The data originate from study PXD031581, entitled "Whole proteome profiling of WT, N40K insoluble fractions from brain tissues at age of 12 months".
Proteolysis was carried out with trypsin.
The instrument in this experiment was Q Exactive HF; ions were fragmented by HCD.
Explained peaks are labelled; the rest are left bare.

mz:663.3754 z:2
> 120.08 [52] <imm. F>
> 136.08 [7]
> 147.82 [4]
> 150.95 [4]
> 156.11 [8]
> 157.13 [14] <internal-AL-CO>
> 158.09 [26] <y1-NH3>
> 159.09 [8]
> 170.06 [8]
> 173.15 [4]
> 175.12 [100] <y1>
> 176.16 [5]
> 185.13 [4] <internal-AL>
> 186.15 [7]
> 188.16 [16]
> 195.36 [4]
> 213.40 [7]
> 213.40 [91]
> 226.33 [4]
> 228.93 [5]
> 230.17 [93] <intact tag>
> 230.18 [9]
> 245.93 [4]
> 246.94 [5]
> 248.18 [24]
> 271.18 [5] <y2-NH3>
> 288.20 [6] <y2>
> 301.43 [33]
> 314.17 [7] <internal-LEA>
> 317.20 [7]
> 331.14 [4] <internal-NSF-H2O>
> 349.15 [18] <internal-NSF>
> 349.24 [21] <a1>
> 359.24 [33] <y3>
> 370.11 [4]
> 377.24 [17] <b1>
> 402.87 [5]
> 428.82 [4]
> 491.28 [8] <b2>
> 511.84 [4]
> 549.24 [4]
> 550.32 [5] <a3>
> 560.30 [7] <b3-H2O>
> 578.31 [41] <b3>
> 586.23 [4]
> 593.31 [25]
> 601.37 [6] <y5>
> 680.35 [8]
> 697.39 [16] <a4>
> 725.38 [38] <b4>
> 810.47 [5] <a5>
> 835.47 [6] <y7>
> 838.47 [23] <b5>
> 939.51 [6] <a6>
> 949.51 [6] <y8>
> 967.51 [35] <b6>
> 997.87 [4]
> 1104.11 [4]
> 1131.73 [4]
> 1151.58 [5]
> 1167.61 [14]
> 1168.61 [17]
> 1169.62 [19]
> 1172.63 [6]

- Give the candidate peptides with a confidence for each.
  [TMT6plex]-FNSFLEALR
Match confidence: confident, 99%

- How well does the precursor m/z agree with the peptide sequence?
  Calc. m/z 663.3744, error +1.5 ppm.

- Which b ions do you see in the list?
  b1, b2, b3, b4, b5 and b6.

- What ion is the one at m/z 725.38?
  The annotation at m/z 725.38 is b4, which stands for the first 4 residues (FNSF), charge 1+.

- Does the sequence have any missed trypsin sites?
  No missed sites.